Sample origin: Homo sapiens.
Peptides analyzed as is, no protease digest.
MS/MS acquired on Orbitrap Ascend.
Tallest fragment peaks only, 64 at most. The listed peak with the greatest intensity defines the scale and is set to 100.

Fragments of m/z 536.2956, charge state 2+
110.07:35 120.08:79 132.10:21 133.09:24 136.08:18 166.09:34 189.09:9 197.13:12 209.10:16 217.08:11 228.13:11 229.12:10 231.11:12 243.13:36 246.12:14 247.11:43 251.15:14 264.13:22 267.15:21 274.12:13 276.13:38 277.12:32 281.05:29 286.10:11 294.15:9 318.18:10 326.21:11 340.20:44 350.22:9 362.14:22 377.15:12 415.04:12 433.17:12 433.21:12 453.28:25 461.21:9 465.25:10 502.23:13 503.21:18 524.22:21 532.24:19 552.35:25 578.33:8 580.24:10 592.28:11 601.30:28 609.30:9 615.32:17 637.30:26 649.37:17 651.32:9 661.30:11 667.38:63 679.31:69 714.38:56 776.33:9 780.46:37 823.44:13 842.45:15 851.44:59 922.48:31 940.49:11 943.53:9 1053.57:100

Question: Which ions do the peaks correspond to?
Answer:
  132.10 y1 +L
  340.20 y3 +HA
  453.28 y4 +L
  552.35 y5 +V
  667.38 y6 +D
  780.46 y7 +L
  943.53 y8 +Y
  940.49 b8
  649.37 y6-H2O
  274.12 b2-H2O
  502.23 b4-H2O
  503.21 b4-NH3
  601.30 b5-H2O
  714.38 b6-H2O
  851.44 b7-H2O
  922.48 b8-H2O
  264.13 a2
  350.22 internal VLH
  465.25 internal DVLH
  110.07 immonium H
  136.08 immonium Y

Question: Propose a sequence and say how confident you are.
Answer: QYLDVLHAL (0.99)